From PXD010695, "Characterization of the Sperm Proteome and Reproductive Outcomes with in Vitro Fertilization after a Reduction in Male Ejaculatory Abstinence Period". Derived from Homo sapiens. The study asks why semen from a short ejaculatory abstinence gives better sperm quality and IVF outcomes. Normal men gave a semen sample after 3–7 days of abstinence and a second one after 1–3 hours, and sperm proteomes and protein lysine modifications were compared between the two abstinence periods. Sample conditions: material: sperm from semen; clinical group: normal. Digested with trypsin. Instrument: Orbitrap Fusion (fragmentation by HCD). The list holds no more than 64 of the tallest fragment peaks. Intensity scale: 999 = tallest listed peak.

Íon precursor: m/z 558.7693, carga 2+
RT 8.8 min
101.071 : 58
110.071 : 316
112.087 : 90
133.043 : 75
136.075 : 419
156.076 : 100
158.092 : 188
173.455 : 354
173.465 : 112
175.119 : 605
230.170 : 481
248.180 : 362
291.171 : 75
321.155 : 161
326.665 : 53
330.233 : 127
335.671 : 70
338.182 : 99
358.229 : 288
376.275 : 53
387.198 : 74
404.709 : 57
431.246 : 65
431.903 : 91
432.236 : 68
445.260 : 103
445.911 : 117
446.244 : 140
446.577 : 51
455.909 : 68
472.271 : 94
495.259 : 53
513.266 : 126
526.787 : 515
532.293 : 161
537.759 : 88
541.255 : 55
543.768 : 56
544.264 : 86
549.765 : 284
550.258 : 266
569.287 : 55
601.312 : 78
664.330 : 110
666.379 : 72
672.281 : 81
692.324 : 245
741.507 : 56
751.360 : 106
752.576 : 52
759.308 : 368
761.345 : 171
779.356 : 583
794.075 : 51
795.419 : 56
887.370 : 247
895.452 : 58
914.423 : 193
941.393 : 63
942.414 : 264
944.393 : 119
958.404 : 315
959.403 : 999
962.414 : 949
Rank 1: (+229.16)-QSSC(+57.02)SYR
How sure: 0.99
PTMs: a TMT 6/10/11-plex tag on the N-terminus and carbamidomethylation on C4 | Explained intensity: 46% | Backbone bonds with an ion: 6 of 6 | From protein: Endoplasmic reticulum lectin 1 (ERLEC1, Q96DZ1) | Protein positions: 110-116 | Observed mass: 1115.524 Da
Peak identities:
101.071 : 58 immonium Q
110.071 : 316 none
112.087 : 90 immonium R-NH3
133.043 : 75 immonium C(cam)
136.075 : 419 immonium Y
156.076 : 100 none
158.092 : 188 y1-NH3
173.455 : 354 none
173.465 : 112 none
175.119 : 605 y1
230.170 : 481 tag ion
248.180 : 362 none
291.171 : 75 none
321.155 : 161 y2-NH3
326.665 : 53 none
330.233 : 127 a1
335.671 : 70 none
338.182 : 99 y2
358.229 : 288 b1
376.275 : 53 none
387.198 : 74 none
404.709 : 57 none
431.246 : 65 none
431.903 : 91 none
432.236 : 68 none
445.260 : 103 b2
445.911 : 117 none
446.244 : 140 none
446.577 : 51 none
455.909 : 68 none
472.271 : 94 none
495.259 : 53 none
513.266 : 126 none
526.787 : 515 none
532.293 : 161 b3
537.759 : 88 none
541.255 : 55 none
543.768 : 56 none
544.264 : 86 none
549.765 : 284 precursor-H2O 2+
550.258 : 266 precursor-NH3 2+
569.287 : 55 none
601.312 : 78 none
664.330 : 110 a4
666.379 : 72 none
672.281 : 81 y5
692.324 : 245 b4
741.507 : 56 none
751.360 : 106 a5
752.576 : 52 none
759.308 : 368 y6
761.345 : 171 b5-H2O
779.356 : 583 b5
794.075 : 51 none
795.419 : 56 none
887.370 : 247 none
895.452 : 58 none
914.423 : 193 a6
941.393 : 63 none
942.414 : 264 b6
944.393 : 119 none
958.404 : 315 none
959.403 : 999 none
962.414 : 949 none